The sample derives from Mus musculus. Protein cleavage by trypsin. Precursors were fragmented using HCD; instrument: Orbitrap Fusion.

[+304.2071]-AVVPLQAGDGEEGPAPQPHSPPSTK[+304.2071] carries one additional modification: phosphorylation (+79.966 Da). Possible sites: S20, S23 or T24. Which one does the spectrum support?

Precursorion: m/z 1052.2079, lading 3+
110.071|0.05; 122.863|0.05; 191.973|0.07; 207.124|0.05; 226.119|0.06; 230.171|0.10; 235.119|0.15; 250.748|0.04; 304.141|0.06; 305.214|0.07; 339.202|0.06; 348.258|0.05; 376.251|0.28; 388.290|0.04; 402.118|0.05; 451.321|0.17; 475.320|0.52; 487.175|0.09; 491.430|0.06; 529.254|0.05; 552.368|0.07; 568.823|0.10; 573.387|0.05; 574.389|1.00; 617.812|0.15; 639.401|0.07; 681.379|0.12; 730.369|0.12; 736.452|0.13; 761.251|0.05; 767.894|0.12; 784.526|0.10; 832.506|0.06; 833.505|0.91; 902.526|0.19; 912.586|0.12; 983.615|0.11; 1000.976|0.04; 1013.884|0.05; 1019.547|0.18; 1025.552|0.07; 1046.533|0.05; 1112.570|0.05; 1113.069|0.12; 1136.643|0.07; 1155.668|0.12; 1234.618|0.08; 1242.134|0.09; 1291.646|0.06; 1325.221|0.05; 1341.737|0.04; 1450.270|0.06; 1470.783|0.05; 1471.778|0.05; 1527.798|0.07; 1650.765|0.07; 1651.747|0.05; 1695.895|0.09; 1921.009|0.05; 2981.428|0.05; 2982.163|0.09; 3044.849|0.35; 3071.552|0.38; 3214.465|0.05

The modification lies on S20, hence [+304.2071]-AVVPLQAGDGEEGPAPQPHS[+79.9663]PPSTK[+304.2071]. Ion evidence (y3 at 639.401, y4 at 736.452 and y5 at 833.505) fits S20, not S23. On the basis of y2 at 552.368, y4 at 736.452 and y5 at 833.505, the site that fits is S20, not T24.

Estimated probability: 0.99
Ions assigned: 110.071 = imm(H) | 207.124 = internal PH-CO | 226.119 = internal PQ | 235.119 = internal PH | 305.214 = cleaved tag | 339.202 = internal PLQ | 348.258 = a1 | 376.251 = b1 | 402.118 = internal PHS[+79.9663] | 451.321 = y1 | 475.320 = b2 | 552.368 = y2 | 568.823 = y8-H3PO4^2 | 574.389 = b3 | 617.812 = y8^2 | 639.401 = y3 | 681.379 = y10-H3PO4^2 | 730.369 = y10^2 | 736.452 = y4 | 784.526 = b5 | 833.505 = y5 | 902.526 = y6-H3PO4 | 912.586 = b6 | 983.615 = b7 | 1019.547 = precursor-H3PO4^3 | 1046.533 = precursor-NH3^3 | 1112.570 = b20-H3PO4^2 | 1113.069 = b20-H3PO4^2 iso1 | 1136.643 = y8-H3PO4 | 1155.668 = b9 | 1234.618 = y8 | 1242.134 = y22-H3PO4^2 | 1341.737 = b11 | 1470.783 = b12 | 1471.778 = b12 iso1 | 1527.798 = b13 | 1695.895 = b15 | 1921.009 = b17